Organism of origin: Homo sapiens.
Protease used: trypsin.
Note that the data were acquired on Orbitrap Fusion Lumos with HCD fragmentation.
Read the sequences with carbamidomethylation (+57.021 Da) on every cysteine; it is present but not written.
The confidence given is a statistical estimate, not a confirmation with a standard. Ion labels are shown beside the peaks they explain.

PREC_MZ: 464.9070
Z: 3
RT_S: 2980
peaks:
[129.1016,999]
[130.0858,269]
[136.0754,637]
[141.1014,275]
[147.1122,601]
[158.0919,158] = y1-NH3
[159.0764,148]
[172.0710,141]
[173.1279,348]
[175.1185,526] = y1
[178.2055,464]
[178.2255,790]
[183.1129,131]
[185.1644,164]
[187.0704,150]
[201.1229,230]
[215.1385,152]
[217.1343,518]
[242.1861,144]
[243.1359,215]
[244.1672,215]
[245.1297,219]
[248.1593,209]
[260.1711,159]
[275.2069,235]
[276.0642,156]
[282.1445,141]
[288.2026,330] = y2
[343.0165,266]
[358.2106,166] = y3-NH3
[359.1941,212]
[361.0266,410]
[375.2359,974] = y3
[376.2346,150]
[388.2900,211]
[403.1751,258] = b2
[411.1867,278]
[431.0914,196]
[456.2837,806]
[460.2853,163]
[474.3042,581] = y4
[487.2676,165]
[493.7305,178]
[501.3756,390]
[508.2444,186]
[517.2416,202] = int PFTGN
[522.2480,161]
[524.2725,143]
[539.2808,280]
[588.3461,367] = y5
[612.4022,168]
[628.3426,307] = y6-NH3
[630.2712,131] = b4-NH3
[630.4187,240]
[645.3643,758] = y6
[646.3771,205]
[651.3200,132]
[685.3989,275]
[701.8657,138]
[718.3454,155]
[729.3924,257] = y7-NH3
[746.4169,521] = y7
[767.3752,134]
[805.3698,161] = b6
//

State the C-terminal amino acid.
The residue is arginine (R).

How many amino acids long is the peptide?
The peptide has 11 residues.

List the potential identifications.
- K[GG]CPFTGNVSIR: firm, 99%